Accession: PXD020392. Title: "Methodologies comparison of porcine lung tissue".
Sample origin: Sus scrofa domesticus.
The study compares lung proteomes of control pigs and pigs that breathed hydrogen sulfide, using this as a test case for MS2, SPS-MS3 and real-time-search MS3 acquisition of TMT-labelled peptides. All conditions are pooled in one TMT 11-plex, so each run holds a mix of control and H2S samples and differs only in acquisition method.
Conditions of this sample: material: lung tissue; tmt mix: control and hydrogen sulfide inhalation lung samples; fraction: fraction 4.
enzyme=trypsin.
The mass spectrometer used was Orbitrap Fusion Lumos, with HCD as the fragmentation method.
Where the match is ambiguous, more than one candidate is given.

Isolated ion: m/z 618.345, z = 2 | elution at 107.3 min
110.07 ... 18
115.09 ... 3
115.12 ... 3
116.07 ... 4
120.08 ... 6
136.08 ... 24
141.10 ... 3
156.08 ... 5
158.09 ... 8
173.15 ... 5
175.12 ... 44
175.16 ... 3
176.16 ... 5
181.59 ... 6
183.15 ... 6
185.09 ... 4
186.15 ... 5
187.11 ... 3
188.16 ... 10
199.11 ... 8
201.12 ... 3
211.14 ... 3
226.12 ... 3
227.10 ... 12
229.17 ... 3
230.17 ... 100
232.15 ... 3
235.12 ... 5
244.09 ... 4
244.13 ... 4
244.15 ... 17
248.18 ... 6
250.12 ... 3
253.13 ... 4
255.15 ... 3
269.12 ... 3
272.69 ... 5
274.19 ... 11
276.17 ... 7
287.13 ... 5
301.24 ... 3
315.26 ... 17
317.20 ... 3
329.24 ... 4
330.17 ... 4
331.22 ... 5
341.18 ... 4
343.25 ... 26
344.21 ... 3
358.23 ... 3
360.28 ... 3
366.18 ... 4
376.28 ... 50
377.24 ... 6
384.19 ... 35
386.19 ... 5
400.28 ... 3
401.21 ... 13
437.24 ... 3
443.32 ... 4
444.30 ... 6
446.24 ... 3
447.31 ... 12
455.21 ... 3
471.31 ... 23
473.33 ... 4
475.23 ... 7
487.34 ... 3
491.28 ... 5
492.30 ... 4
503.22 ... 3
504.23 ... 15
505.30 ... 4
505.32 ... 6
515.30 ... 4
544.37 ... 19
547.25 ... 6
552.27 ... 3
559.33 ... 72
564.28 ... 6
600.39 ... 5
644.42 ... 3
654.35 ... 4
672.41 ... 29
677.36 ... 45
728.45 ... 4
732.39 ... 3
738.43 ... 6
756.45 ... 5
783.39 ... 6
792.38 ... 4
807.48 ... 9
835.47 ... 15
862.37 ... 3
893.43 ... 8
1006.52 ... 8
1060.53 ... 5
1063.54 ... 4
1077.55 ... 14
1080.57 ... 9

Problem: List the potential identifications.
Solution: [TMT6plex]-LTDLYPER, 99%

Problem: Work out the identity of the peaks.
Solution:
136.08 immonium Y
158.09 y1-NH3
175.12 y1
230.17 whole tag
287.13 y2-NH3
315.26 a1
330.17 int. TDL
343.25 b1
384.19 y3-NH3
401.21 y3
444.30 b2
547.25 y4-NH3
559.33 b3
564.28 y4
644.42 a4
672.41 b4
677.36 y5
792.38 y6
807.48 a5
835.47 b5
893.43 y7

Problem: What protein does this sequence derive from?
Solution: Septin-2 (SEPTIN2, A0A287BJ05), residues 146 to 153; it is shared, with other genes numbering 1.

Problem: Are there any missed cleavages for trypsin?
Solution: No, none.

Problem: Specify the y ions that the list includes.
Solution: y1, y3, y4, y5, y6 and y7.

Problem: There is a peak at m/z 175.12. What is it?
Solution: The peak at m/z 175.12 is assigned to y1, which represents the last residue (R), charge 1+.